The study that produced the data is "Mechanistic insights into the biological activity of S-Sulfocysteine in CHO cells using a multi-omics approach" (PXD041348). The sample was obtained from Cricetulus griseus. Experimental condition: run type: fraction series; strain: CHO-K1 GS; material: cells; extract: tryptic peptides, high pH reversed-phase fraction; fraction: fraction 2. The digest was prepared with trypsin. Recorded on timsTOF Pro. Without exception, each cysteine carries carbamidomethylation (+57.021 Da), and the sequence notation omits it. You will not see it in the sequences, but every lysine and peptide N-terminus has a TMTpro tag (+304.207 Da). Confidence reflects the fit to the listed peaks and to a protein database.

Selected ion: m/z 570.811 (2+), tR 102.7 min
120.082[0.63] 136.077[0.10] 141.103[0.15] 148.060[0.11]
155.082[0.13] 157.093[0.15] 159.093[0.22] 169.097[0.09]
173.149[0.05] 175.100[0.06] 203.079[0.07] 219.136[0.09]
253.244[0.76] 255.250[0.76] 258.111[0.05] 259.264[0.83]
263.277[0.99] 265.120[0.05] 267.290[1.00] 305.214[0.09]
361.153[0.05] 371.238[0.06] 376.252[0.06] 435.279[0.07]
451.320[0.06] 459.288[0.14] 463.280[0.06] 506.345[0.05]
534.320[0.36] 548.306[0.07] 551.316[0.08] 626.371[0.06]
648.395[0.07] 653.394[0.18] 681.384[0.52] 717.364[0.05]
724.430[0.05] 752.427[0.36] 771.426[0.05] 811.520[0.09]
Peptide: ASAFALQE
Certainty: firm
Molecular formula: C45[13C]7H82N10[15N]2O16
Bond coverage: 6 of 7
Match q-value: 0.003
Observed mass: 1139.607 Da
Specificity: one end was not made by the enzyme
What each peak is:
- y1, 148.060
- b1, 376.252
- b2, 463.280
- b3, 534.320
- b4, 681.384
- b5, 752.427
- y2-H2O, 258.111
- a4, 653.394
- a5, 724.430
- immonium F, 120.082
- intact tag, 305.214